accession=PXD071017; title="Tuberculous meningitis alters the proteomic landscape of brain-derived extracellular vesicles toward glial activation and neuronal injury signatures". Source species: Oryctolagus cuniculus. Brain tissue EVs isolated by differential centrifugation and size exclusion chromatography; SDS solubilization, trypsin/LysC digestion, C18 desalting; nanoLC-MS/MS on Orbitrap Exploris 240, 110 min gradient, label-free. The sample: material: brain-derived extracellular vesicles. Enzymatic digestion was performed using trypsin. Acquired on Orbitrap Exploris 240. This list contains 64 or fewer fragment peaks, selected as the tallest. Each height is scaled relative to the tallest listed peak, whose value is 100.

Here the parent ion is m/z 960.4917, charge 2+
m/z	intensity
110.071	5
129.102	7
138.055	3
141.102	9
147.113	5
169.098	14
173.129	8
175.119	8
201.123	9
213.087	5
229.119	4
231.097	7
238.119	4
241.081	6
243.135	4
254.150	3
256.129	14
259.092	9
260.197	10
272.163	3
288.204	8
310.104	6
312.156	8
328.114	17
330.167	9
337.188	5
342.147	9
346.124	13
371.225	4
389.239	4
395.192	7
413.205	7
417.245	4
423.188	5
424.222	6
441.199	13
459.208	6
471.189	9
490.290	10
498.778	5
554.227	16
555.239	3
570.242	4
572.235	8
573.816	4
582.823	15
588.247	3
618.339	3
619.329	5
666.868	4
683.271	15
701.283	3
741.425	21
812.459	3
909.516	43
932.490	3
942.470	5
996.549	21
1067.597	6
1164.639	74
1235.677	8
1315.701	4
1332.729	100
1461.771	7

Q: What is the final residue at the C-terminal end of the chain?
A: R (arginine).

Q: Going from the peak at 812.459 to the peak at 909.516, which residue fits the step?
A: The difference is 97.057, which corresponds to proline (P), residue mass 97.053.

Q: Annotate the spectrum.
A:
y1 175.119
y2 288.204
y3 417.245
y7 741.425
y8 812.459
y9 909.516
y10 996.549
y10^2+ 498.778
y12 1164.639
y12^2+ 582.823
y13 1235.677
y13^2+ 618.339
y14 1332.729
y14^2+ 666.868
y15 1461.771
b2 259.092
b3 346.124
b4 459.208
b5 588.247
y12-18^2+ 573.816
y14-17 1315.701
b2-18 241.081
b3-18 328.114
b4-18 441.199
b5-18 570.242
a2 231.097
PA-28 internal 141.102
PA internal 169.098
SL-28 internal 173.129
SL internal 201.123
VE internal 229.119
PAS-18 internal 238.119
LE internal 243.135
PAS internal 256.129
ESL-18 internal 312.156
ESL internal 330.167
PAPA internal 337.188
EPAP internal 395.192
PAPAS internal 424.222

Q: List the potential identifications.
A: EESLEPAPASPAPAGVEIR
Assignment confidence: 0.99